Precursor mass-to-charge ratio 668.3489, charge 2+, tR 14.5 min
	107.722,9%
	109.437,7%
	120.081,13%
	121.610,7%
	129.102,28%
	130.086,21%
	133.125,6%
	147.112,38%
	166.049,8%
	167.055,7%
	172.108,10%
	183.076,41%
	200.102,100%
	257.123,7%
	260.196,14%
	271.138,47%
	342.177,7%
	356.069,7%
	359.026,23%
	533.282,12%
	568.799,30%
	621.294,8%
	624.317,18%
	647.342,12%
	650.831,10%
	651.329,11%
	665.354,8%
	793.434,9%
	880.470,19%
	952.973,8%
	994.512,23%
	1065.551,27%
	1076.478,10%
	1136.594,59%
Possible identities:
  AQAANSKEEFLK, probability 0.99
Chemical formula: C58H94N16O20 | Mass error: +0.2 ppm | Bond coverage: 8 of 11 | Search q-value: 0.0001 | Organism: Aspergillus brasiliensis | Observed mass: 1334.683 Da | Stretches of unproven order: A1-Q2, E8-F10
Fragment assignments: y1 (147.112); y2 (260.196); y5 (665.354); y6 (793.434); y7 (880.470); y8 (994.512); y9 (1065.551); y9(2+) (533.282); y10 (1136.594); y10(2+) (568.799); b2 (200.102); b3 (271.138); b4 (342.177); y1-H2O (129.102); y1-NH3 (130.086); y5-H2O (647.342); y11-NH3(2+) (624.317); b2-NH3 (183.076); a2 (172.108); internal AAN (257.123); F immonium (120.081)

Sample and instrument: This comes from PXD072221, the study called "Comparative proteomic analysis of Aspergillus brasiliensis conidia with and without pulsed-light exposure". The analysed material came from Aspergillus brasiliensis CBS 101740. Experimental condition: strain: CBS 101740; material: conidia; treatment: pulsed light; dose: 1.24 J/cm2. Digestion enzyme: trypsin. MS instrument: Q Exactive HF.